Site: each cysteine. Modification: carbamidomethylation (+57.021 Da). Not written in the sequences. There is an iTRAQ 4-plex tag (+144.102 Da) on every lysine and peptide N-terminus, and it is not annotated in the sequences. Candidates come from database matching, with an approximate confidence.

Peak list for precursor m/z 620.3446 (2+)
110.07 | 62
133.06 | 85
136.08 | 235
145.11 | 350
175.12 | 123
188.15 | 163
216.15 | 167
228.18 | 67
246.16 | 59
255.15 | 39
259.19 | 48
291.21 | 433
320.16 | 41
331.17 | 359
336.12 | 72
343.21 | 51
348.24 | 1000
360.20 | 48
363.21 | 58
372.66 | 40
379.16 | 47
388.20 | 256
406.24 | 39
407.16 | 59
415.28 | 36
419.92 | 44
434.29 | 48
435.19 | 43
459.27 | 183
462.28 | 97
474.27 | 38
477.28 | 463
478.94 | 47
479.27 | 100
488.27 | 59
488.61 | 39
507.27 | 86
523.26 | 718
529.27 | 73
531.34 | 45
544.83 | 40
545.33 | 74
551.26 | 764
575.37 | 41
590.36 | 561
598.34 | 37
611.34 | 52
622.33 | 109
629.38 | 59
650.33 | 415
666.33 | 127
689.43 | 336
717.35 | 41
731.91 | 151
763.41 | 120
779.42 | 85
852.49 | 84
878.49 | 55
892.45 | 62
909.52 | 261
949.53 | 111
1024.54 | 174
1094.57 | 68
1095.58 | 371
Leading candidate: ADGYVLEGK (very high)
Modified residues: only the fixed ones
Matched intensity: 73%
Backbone bonds with an ion: 8 of 8
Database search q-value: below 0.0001
Protein match: Small ribosomal subunit protein eS8 (Rps8, P62242)
Taxon: Mus musculus
Neutral mass: 1238.675 Da
Interpreted peaks: 348.24 [y2], 551.26 [b4], 523.26 [a4], 590.36 [y4], 477.28 [y3], 291.21 [y1], 650.33 [b5], 331.17 [b2], 145.11 [tag ion], 689.43 [y5], 909.52 [y7], 388.20 [b3], 136.08 [imm. Y], 459.27 [y3-18], 1024.54 [y8], 216.15 [b1], 188.15 [a1], 763.41 [b6], 622.33 [a5], 852.49 [y6], 336.12 [int(DGY)], 892.45 [b7], 611.34 [precursor-18(2+)], 360.20 [a3], 435.19 [int(DGYV)], 320.16 [int(GYV)]

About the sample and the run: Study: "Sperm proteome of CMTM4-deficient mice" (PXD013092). The sample was prepared from Mus musculus. Experimental condition: material: sperm; itraq mix: Cmtm4 knockout and wild type. The digest was prepared with trypsin. The experiment used Q Exactive as its mass spectrometer.